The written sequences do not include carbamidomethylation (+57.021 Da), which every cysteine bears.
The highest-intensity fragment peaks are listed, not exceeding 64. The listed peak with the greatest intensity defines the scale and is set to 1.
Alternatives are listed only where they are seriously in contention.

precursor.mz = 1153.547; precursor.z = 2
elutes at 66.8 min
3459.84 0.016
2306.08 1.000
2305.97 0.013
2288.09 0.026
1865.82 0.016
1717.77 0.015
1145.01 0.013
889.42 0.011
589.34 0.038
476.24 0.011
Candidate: ITVQFPEDSVSDVTQNHFDK
How sure: 60%
Close rivals: none of these (prob. 40%)
Annotated peaks: 589.34 [b5] | 889.42 [y7] | 1717.77 [y15] | 2306.08 [prec]

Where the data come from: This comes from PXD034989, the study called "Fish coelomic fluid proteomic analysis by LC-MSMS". Proteins were digested with trypsin. Recorded on timsTOF Pro.